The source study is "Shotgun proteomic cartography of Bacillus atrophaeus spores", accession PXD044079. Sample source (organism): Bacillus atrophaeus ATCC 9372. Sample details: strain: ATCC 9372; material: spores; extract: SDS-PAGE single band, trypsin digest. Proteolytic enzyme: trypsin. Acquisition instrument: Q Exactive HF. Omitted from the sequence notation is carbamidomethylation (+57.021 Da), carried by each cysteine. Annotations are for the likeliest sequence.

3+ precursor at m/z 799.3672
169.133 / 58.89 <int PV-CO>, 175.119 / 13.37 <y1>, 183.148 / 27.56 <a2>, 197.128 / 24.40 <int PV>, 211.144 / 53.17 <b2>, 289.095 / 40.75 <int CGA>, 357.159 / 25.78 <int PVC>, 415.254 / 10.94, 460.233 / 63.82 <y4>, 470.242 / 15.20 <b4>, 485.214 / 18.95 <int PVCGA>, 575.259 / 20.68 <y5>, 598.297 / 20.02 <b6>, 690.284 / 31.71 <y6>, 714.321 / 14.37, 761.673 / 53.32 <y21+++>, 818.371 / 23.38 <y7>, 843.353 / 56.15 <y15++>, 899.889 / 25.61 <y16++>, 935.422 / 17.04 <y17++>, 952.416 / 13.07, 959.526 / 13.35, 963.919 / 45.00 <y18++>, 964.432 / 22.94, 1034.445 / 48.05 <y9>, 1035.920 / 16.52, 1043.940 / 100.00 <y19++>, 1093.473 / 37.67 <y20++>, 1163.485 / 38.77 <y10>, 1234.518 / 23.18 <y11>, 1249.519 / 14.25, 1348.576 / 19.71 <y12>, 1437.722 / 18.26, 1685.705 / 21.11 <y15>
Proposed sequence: IPVCGAISSYNAESEKDDMGPR - 0.99
Modified residues: only the fixed ones | Molecular formula: C99H158N28O37S2 | Monoisotopic mass: 2395.0784 Da | Explained intensity: 88% | Cleavages seen: 16 of 21 | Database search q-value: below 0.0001 | Residues the ladder does not order: S8-Y10, S14-E15, M19-P21